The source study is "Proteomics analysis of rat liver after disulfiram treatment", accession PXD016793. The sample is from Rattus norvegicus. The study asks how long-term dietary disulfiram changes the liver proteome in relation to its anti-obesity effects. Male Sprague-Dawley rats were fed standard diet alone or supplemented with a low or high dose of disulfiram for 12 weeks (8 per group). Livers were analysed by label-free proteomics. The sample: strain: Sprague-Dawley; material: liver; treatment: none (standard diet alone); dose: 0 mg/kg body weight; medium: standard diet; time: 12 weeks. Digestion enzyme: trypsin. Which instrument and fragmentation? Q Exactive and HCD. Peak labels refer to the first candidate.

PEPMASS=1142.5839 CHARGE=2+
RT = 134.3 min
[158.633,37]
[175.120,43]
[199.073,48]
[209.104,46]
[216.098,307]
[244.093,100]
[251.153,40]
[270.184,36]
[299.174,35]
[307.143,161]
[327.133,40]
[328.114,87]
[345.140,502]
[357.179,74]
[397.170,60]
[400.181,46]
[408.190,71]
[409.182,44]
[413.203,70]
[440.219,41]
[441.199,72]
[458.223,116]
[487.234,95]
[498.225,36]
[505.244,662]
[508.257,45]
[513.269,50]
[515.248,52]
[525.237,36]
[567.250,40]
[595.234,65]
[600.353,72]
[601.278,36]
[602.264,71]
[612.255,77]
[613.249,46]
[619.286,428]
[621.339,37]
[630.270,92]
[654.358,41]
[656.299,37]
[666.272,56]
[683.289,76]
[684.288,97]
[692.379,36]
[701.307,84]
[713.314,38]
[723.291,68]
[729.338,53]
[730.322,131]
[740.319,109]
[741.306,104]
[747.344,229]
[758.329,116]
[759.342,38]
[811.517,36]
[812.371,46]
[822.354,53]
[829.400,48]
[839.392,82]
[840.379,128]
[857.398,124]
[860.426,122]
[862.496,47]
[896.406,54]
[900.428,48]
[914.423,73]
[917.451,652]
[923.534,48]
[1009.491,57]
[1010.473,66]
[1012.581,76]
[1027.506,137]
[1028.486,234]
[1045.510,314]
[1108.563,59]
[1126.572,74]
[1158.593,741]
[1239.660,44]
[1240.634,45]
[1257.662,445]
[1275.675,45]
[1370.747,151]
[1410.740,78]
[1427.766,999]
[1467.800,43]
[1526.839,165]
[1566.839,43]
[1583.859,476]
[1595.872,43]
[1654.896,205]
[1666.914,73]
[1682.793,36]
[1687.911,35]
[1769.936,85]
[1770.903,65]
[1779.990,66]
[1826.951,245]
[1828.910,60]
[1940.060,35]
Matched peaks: b2-NH3+ = 199.073, b2+ = 216.098, internal NE = 244.093, y2+ = 307.143, b3-H2O+ = 327.133, b3-NH3+ = 328.114, b3+ = 345.140, internal NEL = 357.179, y3+ = 408.190, b4-NH3+ = 441.199, b4+ = 458.223, y4-H2O+ = 487.234, y4+ = 505.244, b5+ = 515.248, y5-H2O+ = 601.278, y5-NH3+ = 602.264, b6-NH3+ = 613.249, y5+ = 619.286, b6+ = 630.270, b7-NH3+ = 684.288, b7+ = 701.307, y6-H2O+ = 729.338, y6-NH3+ = 730.322, b8-H2O+ = 740.319, b8-NH3+ = 741.306, y6+ = 747.344, b8+ = 758.329, a9+ = 829.400, b9-H2O+ = 839.392, b9-NH3+ = 840.379, b9+ = 857.398, y7+ = 860.426, b10-H2O+ = 896.406, y8-NH3+ = 900.428, b10+ = 914.423, y8+ = 917.451, b11-H2O+ = 1009.491, b11-NH3+ = 1010.473, b11+ = 1027.506, y9-NH3+ = 1028.486, y9+ = 1045.510, b12-H2O+ = 1108.563, b12+ = 1126.572, y10+ = 1158.593, b13+ = 1239.660, y11-NH3+ = 1240.634, y11+ = 1257.662, y12+ = 1370.747, y13-NH3+ = 1410.740, y13+ = 1427.766, y14+ = 1526.839, y15-NH3+ = 1566.839, y15+ = 1583.859, y16+ = 1654.896, y17+ = 1769.936, y18+ = 1826.951
Hits: {"TNELGDAGVGLVLQGLQNPTC(+57.02)K": "very high"}
Mods: carbamidomethylation on C21 | Monoisotopic mass: 2283.1529 Da | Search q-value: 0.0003 | Protein's organism: Rattus norvegicus | Residues the ladder does not order: T1-N2, C21-K22